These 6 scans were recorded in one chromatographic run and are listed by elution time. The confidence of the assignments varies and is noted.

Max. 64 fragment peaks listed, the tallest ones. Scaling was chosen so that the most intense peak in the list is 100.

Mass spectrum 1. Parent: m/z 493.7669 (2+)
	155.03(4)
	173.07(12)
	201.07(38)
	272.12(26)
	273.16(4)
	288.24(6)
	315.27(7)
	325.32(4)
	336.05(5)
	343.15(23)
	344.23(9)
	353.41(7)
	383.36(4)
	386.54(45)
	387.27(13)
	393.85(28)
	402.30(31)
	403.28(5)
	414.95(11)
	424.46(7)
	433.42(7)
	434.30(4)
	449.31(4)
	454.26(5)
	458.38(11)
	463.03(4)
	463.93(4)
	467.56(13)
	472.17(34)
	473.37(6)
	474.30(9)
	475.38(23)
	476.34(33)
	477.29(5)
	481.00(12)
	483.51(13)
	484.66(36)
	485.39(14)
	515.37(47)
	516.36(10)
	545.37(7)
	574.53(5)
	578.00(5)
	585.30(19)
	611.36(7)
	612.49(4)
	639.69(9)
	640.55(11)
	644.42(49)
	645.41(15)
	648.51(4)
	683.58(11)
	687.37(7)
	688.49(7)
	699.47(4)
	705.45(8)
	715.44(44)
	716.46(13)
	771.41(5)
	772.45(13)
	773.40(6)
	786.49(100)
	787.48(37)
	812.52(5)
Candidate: AAEAQ[Deamidated]LGGLR - 0.90 / AEAAQ[Deamidated]LGGLR - 0.10
These differ by one swap of neighbours.
Peak assignments (first sequence): y6 = 644.42; y5 = 515.37; y7 = 715.44; prec-H2O^2 = 484.66; b5 = 472.17; y4 = 402.30; b3 = 272.12; b4 = 343.15; b6 = 585.30; y6+i = 645.41; y7+i = 716.46; y9^2 = 458.38; y5+i = 516.36; a4 = 315.27; y2 = 288.24; b5+i = 473.37; b9 = 812.52; b5-H2O = 454.26; y4+i = 403.28; b8 = 699.47

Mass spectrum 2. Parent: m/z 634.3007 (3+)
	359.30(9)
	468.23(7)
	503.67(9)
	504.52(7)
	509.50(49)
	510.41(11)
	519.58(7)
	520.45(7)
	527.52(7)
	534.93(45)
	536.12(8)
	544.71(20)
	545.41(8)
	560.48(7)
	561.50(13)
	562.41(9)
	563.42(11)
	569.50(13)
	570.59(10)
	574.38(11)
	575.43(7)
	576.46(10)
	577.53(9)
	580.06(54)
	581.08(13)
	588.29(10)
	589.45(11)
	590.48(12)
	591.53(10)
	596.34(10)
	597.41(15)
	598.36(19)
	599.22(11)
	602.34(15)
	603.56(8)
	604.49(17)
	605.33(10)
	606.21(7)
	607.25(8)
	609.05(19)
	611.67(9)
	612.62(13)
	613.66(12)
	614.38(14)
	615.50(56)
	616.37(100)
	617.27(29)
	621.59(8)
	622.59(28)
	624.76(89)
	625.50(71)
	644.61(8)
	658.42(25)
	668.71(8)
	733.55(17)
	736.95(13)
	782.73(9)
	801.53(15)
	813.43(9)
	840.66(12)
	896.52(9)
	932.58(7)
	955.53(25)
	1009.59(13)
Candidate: GLEEGQAQAGQC[Propionamide]PSLEGR - 0.35 / none of these - 0.65
Peak assignments: y9^2 = 509.50; b12^2 = 622.59; y6 = 658.42; y11^2 = 609.05; y15^2 = 801.53; b6 = 614.38; y14^2 = 736.95; y5 = 561.50; b6-H2O = 596.34; b8 = 813.43; y12^2 = 644.61; b5-H2O = 468.23

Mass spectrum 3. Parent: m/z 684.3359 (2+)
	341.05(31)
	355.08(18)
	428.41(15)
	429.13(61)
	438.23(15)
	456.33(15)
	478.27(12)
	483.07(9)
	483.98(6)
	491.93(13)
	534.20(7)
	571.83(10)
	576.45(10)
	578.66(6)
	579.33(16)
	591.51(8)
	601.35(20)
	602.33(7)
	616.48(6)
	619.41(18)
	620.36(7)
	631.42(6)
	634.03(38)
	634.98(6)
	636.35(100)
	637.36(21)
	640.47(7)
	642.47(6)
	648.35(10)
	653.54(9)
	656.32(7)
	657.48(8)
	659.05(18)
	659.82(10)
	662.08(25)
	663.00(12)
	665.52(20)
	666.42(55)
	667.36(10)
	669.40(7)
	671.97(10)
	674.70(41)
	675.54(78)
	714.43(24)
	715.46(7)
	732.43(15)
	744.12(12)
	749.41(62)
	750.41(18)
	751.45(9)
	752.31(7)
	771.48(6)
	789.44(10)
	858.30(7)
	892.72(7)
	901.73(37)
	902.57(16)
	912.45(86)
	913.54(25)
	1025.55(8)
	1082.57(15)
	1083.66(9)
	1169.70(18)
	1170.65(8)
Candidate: TPSGLYLGTC[Carbamidomethyl]E[Methyl]R - 0.85 / TPSGLYLGTC[Carbamidomethyl]ER[Methyl] - 0.05
These differ only in where the modification sits.
Peak assignments (first sequence): y5 = 636.35; y7 = 912.45; prec-H2O^2 = 675.54; y6 = 749.41; y11^2 = 634.03; y7+i = 913.54; b7-H2O = 714.43; y5+i = 637.36; b6-H2O = 601.35; b6 = 619.41; y10 = 1169.70; y6+i = 750.41; y4 = 579.33; b5-H2O = 438.23; b5 = 456.33; a5 = 428.41; b7 = 732.43; y9 = 1082.57; y3 = 478.27; b8 = 789.44; y9+i = 1083.66; y10+i = 1170.65; y8 = 1025.55; b6-H2O+i = 602.33; b6+i = 620.36; b8-H2O = 771.48

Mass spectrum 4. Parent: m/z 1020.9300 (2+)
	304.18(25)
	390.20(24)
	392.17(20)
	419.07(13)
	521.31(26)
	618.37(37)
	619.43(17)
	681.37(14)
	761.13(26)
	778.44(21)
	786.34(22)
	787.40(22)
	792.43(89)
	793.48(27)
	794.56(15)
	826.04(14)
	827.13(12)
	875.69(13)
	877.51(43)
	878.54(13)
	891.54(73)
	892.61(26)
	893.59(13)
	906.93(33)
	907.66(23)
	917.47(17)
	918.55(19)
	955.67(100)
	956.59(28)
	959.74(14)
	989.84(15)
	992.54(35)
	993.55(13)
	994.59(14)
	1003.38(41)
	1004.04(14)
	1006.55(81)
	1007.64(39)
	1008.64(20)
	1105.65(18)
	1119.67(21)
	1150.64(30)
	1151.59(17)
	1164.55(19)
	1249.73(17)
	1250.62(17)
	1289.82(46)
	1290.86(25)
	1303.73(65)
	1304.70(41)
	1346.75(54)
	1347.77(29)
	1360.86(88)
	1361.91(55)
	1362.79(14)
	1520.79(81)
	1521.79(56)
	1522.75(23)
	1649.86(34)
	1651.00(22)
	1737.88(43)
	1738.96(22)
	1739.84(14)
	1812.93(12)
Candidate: MPYEC[Carbamidomethyl]GPSLDVC[Propionamide]AQDER - 0.75 / none of these - 0.25
Peak assignments: y16^2 = 955.67; y6 = 792.43; y12 = 1360.86; y13 = 1520.79; y8 = 1006.55; y7 = 891.54; y11 = 1303.73; y13+i = 1521.79; y12+i = 1361.91; b15 = 1737.88; y11+i = 1304.70; y8+i = 1007.64; y5 = 618.37; y14 = 1649.86; y15^2 = 906.93; b10 = 1150.64; y6+i = 793.48; y7+i = 892.61; b4 = 521.31; y13^2 = 761.13; y2 = 304.18; y14+i = 1651.00; b15+i = 1738.96; y9 = 1119.67; b3 = 392.17; b11 = 1249.73; b10+i = 1151.59; b11+i = 1250.62; y5+i = 619.43; b5 = 681.37; y15 = 1812.93

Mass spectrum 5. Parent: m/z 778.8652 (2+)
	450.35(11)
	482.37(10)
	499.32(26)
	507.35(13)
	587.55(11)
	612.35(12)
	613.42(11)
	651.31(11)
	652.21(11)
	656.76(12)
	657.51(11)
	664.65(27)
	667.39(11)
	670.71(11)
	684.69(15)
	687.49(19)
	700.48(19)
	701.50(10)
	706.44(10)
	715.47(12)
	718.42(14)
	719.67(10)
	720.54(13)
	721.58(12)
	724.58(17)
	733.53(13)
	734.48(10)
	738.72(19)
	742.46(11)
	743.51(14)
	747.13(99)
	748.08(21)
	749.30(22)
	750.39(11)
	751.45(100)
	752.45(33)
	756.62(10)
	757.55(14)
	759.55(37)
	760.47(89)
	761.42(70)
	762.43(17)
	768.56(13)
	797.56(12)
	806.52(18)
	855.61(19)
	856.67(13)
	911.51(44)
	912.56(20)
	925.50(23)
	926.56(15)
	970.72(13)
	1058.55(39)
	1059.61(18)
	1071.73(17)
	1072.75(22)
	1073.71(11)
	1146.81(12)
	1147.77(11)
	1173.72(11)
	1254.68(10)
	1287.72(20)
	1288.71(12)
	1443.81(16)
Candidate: no reliable match

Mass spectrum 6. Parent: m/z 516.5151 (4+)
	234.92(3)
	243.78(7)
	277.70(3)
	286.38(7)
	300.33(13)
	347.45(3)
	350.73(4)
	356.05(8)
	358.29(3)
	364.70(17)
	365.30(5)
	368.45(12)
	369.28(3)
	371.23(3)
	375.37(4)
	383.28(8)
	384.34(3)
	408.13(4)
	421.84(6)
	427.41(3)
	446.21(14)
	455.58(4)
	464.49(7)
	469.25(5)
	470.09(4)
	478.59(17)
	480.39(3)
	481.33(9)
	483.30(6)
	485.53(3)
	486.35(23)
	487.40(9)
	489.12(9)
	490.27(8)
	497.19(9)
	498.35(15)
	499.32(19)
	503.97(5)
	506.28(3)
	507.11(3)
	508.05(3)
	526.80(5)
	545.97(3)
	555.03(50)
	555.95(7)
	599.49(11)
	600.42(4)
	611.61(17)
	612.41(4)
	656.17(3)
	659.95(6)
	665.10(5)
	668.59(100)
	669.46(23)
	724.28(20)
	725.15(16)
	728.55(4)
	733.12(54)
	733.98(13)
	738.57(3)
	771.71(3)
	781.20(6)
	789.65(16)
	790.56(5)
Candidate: no confident match

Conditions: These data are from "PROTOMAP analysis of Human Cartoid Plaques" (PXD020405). Sample source (organism): Homo sapiens. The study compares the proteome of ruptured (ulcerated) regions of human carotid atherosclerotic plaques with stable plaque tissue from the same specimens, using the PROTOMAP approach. Experimental condition: material: carotid atherosclerotic plaque tissue; clinical group: carotid atherosclerosis; method: SDS-PAGE in-gel tryptic digest, label-free LC-MS/MS; fraction: gel band 5. The proteins had been digested by trypsin. These are CID spectra. Low-resolution MS/MS; allow 0.5 m/z on fragment masses.